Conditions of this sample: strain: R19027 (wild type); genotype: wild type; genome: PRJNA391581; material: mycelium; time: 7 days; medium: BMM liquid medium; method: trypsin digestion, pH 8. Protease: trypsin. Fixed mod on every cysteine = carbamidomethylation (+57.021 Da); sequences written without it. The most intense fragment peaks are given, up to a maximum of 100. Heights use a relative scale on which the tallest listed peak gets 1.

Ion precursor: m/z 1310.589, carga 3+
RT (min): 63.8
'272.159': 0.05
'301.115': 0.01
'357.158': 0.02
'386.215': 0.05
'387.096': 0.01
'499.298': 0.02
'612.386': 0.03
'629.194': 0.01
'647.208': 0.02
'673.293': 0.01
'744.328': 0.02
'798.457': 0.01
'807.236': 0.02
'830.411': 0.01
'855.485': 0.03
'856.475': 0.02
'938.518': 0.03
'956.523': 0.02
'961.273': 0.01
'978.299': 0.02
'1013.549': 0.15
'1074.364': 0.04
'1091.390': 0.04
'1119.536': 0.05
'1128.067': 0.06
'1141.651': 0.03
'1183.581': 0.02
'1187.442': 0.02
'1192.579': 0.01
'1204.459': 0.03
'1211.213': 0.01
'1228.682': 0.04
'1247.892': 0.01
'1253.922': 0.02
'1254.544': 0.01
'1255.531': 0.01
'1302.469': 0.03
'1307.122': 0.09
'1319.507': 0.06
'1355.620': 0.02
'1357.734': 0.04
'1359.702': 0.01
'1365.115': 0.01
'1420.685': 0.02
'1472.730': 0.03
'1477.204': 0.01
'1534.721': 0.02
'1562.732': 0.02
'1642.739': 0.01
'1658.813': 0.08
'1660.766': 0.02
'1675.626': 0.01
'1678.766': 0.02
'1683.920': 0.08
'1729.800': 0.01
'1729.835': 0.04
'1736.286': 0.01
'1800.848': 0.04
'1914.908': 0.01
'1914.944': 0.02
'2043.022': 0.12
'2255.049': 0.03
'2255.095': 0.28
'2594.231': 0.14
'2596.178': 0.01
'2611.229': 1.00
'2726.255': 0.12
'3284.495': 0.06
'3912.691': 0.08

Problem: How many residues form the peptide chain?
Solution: Peptide length = 36 residues.

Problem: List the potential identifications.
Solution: GDQCDACGNLLDPMQPDKNAAGEDESKGTGWLINPR (prob. 0.99)

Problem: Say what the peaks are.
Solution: b3 = 301.12; internal PMQ = 357.16; y3 = 386.22; y4 = 499.30; y5 = 612.39; b6-H2O = 629.19; b6 = 647.21; y6 = 798.46; b7 = 807.24; y7 = 855.49; y8-H2O = 938.52; y8 = 956.52; b9-NH3 = 961.27; b9 = 978.30; y9 = 1013.55; b10-NH3 = 1074.36; b10 = 1091.39; y21-NH3++ = 1119.54; y21++ = 1128.07; y10 = 1141.65; y22-NH3++ = 1183.58; b11-NH3 = 1187.44; b11 = 1204.46; y11 = 1228.68; b12-NH3 = 1302.47; b12 = 1319.51; y12 = 1357.73; y13 = 1472.73; y15 = 1658.81; b15 = 1675.63; y16 = 1729.84; y18 = 1914.94; y19 = 2043.02; y21 = 2255.10; y24-NH3 = 2594.23; y24 = 2611.23; y25 = 2726.26

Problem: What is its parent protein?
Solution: methionine--tRNA ligase (SMACR_05195, A0A8S8ZUZ7), residues 168 to 203.

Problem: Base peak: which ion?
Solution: mz=2611.229; ion=y24; description=the last 24 residues (PMQPDKNAAGEDESKGTGWLINPR), charge 1+

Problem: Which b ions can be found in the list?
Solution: b3, b6, b7, b9, b10, b11, b12 and b15.